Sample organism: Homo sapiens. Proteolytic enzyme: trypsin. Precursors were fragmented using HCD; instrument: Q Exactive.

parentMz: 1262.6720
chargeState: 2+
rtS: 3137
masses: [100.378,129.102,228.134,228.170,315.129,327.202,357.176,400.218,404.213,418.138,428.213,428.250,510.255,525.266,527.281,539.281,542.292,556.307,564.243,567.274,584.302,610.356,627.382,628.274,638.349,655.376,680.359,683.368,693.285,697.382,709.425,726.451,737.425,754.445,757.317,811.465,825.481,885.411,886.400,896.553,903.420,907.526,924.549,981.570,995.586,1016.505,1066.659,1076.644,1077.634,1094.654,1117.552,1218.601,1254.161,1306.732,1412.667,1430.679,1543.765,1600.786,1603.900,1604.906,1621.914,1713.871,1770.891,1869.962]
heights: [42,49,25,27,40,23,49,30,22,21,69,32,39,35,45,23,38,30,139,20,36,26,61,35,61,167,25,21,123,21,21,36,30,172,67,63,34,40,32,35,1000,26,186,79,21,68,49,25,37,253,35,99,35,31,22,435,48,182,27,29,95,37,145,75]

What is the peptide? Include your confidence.
VKAENIVGLGLPDTTIPIEC(+57.02)QEK (very strong, 98%)

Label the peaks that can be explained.
  903.420 y(7)
  1430.679 y(12)
  1094.654 b(11)
  924.549 b(9)
  1600.786 y(14)
  754.445 b(7)
  655.376 b(6)
  1770.891 y(16)
  564.243 y(4)
  693.285 y(5)
  1218.601 y(10)
  1621.914 b(16)
  981.570 b(10)
  1869.962 y(17)
  428.213 internal AENI
  1016.505 y(8)
  757.317 internal PIEC(+57.02)QE
  811.465 b(8)
  627.382 a(6)
  638.349 b(6)-17
  357.176 internal ENI
  129.102 y(1)-18
  1066.659 a(11)
  1543.765 y(13)
  315.129 internal AEN
  885.411 y(7)-18
  542.292 b(5)
  1077.634 b(11)-17
  1713.871 y(15)
  726.451 a(7)
  525.266 b(5)-17
  1117.552 y(9)
  628.274 internal PIEC(+57.02)Q
  1254.161 parent-17^2
  896.553 a(9)
  428.250 b(4)
  886.400 y(7)-17
  1306.732 b(13)
  1604.906 b(16)-18 iso1
  1603.900 b(16)-18
  228.170 b(2)
  907.526 b(9)-17
  228.134 internal NI
  1076.644 b(11)-18
  327.202 internal NIV
  404.213 y(3)
  1412.667 y(12)-18
  418.138 internal EC(+57.02)Q